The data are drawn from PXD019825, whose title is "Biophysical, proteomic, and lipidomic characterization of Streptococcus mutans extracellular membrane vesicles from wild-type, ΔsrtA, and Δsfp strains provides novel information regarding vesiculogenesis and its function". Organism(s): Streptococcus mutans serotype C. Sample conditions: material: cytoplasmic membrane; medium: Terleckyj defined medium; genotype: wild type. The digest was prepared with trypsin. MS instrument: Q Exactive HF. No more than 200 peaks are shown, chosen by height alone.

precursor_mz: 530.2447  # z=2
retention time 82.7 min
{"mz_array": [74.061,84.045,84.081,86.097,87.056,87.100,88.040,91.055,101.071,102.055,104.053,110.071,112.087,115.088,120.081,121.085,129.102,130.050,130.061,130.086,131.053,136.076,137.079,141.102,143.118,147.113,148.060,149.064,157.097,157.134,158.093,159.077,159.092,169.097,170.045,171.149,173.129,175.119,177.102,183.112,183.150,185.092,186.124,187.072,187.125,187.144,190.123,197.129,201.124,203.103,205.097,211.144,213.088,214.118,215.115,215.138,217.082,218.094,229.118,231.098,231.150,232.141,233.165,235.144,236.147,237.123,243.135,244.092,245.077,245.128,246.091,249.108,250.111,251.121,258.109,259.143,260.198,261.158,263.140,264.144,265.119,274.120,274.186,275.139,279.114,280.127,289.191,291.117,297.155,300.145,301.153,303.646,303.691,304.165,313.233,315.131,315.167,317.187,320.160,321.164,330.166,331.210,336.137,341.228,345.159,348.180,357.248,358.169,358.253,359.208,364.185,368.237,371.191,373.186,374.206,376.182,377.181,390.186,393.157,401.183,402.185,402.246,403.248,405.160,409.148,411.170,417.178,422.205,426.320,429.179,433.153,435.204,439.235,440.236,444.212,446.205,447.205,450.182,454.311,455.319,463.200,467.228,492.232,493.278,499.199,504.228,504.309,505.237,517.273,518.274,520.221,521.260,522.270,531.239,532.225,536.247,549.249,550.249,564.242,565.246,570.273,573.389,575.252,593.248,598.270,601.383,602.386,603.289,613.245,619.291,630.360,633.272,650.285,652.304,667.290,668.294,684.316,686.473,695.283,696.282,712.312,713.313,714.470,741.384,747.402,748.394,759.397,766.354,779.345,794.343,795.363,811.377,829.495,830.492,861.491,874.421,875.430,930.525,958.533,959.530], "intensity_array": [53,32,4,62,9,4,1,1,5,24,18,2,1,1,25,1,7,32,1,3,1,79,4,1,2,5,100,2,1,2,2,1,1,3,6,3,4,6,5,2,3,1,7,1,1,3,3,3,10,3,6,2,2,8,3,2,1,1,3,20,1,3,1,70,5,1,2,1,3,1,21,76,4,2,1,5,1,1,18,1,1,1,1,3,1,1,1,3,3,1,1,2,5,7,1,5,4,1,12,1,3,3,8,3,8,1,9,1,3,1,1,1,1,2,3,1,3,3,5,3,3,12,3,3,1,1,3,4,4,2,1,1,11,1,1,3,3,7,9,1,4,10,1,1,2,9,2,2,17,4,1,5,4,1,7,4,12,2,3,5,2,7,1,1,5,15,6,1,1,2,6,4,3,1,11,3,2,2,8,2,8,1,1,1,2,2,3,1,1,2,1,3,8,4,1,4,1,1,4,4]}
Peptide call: YVGFMNVTE - 99%
Elemental formula: C48H70N10O15S
Precursor mass error: +0.5 ppm
Matched intensity: 62%
Cleavages seen: 7 of 8
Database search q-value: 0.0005
Protein: Protein translocase subunit SecY (secY, A0AAX1K0Z6)
Location: 426-434
Precursor neutral mass: 1058.475 Da
Ions assigned: 74.061: imm T | 84.045: imm E-H2O | 87.056: imm N | 102.055: imm E | 104.053: imm M | 120.081: imm F | 121.085: imm F+i | 129.102: internal VG-CO | 130.050: y1-H2O | 131.053: y1-H2O+i | 136.076: imm Y | 137.079: imm Y+i | 148.060: y1 | 149.064: y1+i | 157.097: internal VG | 173.129: internal VT-CO | 177.102: internal GF-CO | 183.112: internal VT-H2O | 186.124: internal NV-CO | 187.125: internal NV-CO+i | 201.124: internal VT | 205.097: internal GF | 214.118: internal NV | 218.094: internal MN-CO | 231.098: y2-H2O | 235.144: a2 | 236.147: a2+i | 245.128: b2-H2O | 246.091: internal MN | 249.108: y2 | 250.111: y2+i | 251.121: internal FM-CO | 263.140: b2 | 264.144: b2+i | 279.114: internal FM | 297.155: internal NVT-H2O | 304.165: internal VGF | 315.167: internal NVT | 320.160: b3 | 321.164: b3+i | 330.166: y3-H2O | 336.137: internal GFM | 345.159: internal MNV | 348.180: y3 | 393.157: internal FMN | 435.204: internal VGFM | 439.235: a4 | 440.236: a4+i | 444.212: y4-H2O | 446.205: internal MNVT | 450.182: internal GFMN | 467.228: b4 | 570.273: a5 | 575.252: y5-H2O | 598.270: b5 | 684.316: a6 | 695.283: b6-NH3 | 696.282: b6-NH3+i | 712.312: b6 | 713.313: b6+i | 779.345: y7-H2O | 811.377: b7